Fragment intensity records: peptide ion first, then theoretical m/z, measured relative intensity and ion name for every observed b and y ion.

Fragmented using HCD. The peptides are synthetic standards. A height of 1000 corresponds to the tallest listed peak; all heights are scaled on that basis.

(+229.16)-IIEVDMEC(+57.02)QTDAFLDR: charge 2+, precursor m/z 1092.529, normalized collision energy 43
	175.119		940 <y1+>
	290.146		90 <y2+>
	343.254		1000 <b1+>
	403.230		80 <y3+>
	456.338		410 <b2+>
	550.298		90 <y4+>
	585.381		560 <b3+>
	621.336		970 <y5+>
	684.449		140 <b4+>
	736.362		60 <y6+>
	799.476		660 <b5+>
	837.410		50 <y7+>
	930.517		140 <b6+>
	1059.559		150 <b7+>
	1125.499		50 <y9+>
	1219.590		40 <b8+>
	1385.582		90 <y11+>

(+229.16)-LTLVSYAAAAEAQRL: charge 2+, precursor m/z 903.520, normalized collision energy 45
	132.102		30 <y1+>
	288.203		100 <y2+>
	343.254		980 <b1+>
	416.262		30 <y3+>
	444.302		1000 <b2+>
	487.299		250 <y4+>
	557.386		550 <b3+>
	616.341		30 <y5+>
	656.454		290 <b4+>
	687.378		30 <y6+>
	743.486		340 <b5+>
	758.416		30 <y7+>
	829.453		30 <y8+>
	900.490		30 <y9+>
	906.550		80 <b6+>
	977.587		100 <b7+>
	1048.624		40 <b8+>
	1063.553		30 <y10+>
	1119.661		20 <b9+>
	1150.585		50 <y11+>
	1249.654		60 <y12+>
	1362.738		10 <y13+>
	1463.785		30 <y14+>

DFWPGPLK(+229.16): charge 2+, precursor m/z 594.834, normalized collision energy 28
	263.103		40 <b2+>
	322.221		30 <y4++>
	370.747		1000 <y5++>
	376.276		40 <y1+>
	449.182		50 <b3+>
	463.787		160 <y6++>
	489.360		10 <y2+>
	546.235		20 <b4+>
	586.413		80 <y3+>
	643.434		80 <y4+>
	740.487		430 <y5+>

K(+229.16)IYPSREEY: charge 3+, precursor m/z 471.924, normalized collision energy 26
	182.081		20 <y1+>
	390.680		270 <y6++>
	471.349		1000 <b2+>
	472.211		80 <y7++>
	596.267		10 <y4+>
	616.845		30 <b8++>
	634.413		140 <b3+>
	683.299		100 <y5+>
	780.352		830 <y6+>
	943.416		40 <y7+>

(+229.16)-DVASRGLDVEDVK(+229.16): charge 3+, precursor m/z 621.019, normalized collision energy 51
	345.197		1000 <b1+>
	376.276		590 <y1+>
	379.722		110 <b5++>
	408.232		50 <b6++>
	444.266		640 <b2+>
	464.774		60 <b7++>
	475.344		650 <y2+>
	515.303		580 <b3+>
	522.288		350 <b8++>
	590.371		160 <y3+>
	602.335		220 <b4+>
	636.343		50 <b10++>
	693.857		80 <b11++>
	719.414		100 <y4+>
	818.482		100 <y5+>

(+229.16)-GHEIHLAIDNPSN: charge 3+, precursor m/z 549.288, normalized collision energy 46
	133.061		180 <y1+>
	220.093		40 <y2+>
	277.150		50 <b3++>
	287.192		30 <b1+>
	317.146		40 <y3+>
	333.692		50 <b4++>
	402.222		1000 <b5++>
	424.251		120 <b2+>
	458.764		280 <b6++>
	494.282		210 <b7++>
	550.824		10 <b8++>
	553.293		350 <b3+>
	608.338		40 <b9++>
	665.359		30 <b10++>
	666.377		370 <b4+>
	803.436		50 <b5+>

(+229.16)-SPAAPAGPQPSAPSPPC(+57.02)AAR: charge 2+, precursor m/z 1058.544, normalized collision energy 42
	175.119		220 <y1+>
	246.156		40 <y2+>
	317.202		1000 <b1+>
	414.255		70 <b2+>
	485.292		930 <b3+>
	556.329		630 <b4+>
	574.277		80 <y5+>
	653.382		40 <b5+>
	671.329		360 <y6+>
	724.419		110 <b6+>
	758.361		40 <y7+>
	781.441		110 <b7+>
	855.414		310 <y8+>
	926.451		100 <y9+>
	1006.552		50 <b9+>
	1013.483		50 <y10+>
	1110.536		290 <y11+>
	1238.595		20 <y12+>
	1335.647		70 <y13+>
	1392.669		70 <y14+>
	1463.706		40 <y15+>
	1560.759		140 <y16+>
	1631.796		20 <y17+>
	1799.886		20 <y19+>

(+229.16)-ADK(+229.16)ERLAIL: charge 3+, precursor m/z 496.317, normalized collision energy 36
	132.102		433 <y1+>
	245.186		300 <y2+>
	301.207		100 <b1+>
	387.250		467 <b3++>
	416.234		833 <b2+>
	451.771		833 <b4++>
	529.822		133 <b5++>
	536.358		1000 <y7++>
	585.408		200 <y5+>
	586.364		133 <b6++>
	593.871		167 <y8++>
	621.882		333 <b7++>
	678.424		167 <b8++>

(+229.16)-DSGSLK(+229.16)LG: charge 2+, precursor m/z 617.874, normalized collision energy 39
	189.123		20 <y2+>
	345.197		980 <b1+>
	432.229		280 <b2+>
	489.251		190 <b3+>
	523.816		1000 <b6++>
	546.381		460 <y3+>
	576.283		690 <b4+>
	580.358		280 <b7++>
	659.465		180 <y4+>
	689.367		470 <b5+>
	746.497		100 <y5+>
	803.519		180 <y6+>
	890.551		630 <y7+>

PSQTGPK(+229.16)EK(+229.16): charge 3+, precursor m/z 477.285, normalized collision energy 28
	185.092		180 <b2+>
	313.151		100 <b3+>
	376.276		70 <y1+>
	414.198		80 <b4+>
	431.792		30 <y3++>
	480.318		510 <y4++>
	505.318		30 <y2+>
	508.829		830 <y5++>
	559.353		1000 <y6++>
	623.382		560 <y7++>
	666.898		900 <y8++>

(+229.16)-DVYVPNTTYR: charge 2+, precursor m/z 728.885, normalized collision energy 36
	175.119		320 <y1+>
	338.182		60 <y2+>
	345.197		500 <b1+>
	439.230		30 <y3+>
	444.266		330 <b2+>
	540.278		40 <y4+>
	607.329		680 <b3+>
	706.397		1000 <b4+>
	751.373		490 <y6+>
	850.442		170 <y7+>
	917.493		70 <b6+>
	1013.505		300 <y8+>
	1018.541		30 <b7+>
	1112.573		420 <y9+>
	1119.588		40 <b8+>

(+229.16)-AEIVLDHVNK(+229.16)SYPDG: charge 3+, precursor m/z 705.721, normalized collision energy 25
	288.119		667 <y3+>
	504.290		1000 <b7++>
	553.824		667 <b8++>
	610.845		167 <b9++>
	623.325		333 <y9++>
	870.513		500 <b6+>
	914.522		333 <b12++>
	1009.515		333 <y7+>

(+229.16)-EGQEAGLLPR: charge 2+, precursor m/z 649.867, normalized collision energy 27
	175.119		284 <y1+>
	272.172		489 <y2+>
	359.213		534 <b1+>
	385.256		159 <y3+>
	416.234		148 <b2+>
	544.293		148 <b3+>
	555.361		114 <y5+>
	626.398		1000 <y6+>
	673.335		1000 <b4+>
	744.373		114 <b5+>
	755.441		159 <y7+>
	801.394		386 <b6+>
	914.478		534 <b7+>
	940.521		511 <y9+>
	1027.562		898 <b8+>
	1124.615		114 <b9+>